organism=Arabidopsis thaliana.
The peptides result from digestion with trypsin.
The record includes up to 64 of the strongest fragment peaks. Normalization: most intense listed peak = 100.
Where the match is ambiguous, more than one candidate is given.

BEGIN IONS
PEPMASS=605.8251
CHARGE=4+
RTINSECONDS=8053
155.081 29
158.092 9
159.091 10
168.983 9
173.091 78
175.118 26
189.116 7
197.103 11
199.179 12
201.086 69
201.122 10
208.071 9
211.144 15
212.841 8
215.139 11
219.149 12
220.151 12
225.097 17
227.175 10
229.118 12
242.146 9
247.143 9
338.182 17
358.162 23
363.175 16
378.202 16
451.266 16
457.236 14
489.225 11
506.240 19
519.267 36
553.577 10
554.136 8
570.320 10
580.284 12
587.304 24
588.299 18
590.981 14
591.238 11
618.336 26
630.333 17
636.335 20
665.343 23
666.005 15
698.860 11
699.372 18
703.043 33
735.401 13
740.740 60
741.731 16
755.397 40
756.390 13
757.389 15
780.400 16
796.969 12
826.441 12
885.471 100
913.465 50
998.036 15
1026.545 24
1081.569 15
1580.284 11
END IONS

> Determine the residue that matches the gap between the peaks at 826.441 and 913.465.
The gap equals 87.024 and corresponds to serine (S), which has a residue mass of 87.032.

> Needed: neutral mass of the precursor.
From (m/z − 1.00728) × 4 we get 2419.271 Da.

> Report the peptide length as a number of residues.
The peptide is 21 residues long.

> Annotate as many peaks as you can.
175.118 → y1+ +R
519.267 → y4+ +AC[+57.0215]L
618.336 → y5+ +V
755.397 → y6+ +H
378.202 → y6++
826.441 → y7+ +A
913.465 → y8+ +S
457.236 → y8++
1026.545 → y9+ +L
570.320 → y10++ +L
780.400 → y13++ +YEQ
885.471 → y15++ +PL
636.335 → y16+++ +H
665.343 → y17+++ +S
703.043 → y18+++ +L
740.740 → y19+++ +I
201.086 → b2+ +AE
158.092 → y1-NH3+
173.091 → a2+
197.103 → int. SH-CO
199.179 → int. IL-CO
201.122 → int. LS
211.144 → int. PL
225.097 → int. SH
227.175 → int. IL
338.182 → int. LSH
451.266 → int. ILSH

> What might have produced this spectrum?
#1 AEILSHPLYEQLLSAHVAC[+57.0215]LR (confidence 0.99)

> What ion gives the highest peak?
That's y15++ at m/z 885.471, in other words the last 15 residues (PLYEQLLSAHVACLR), charge 2+.

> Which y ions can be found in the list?
y1, y4, y5, y6, y7, y8, y9, y10, y13, y15, y16, y17, y18 and y19.

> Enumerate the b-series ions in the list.
b2.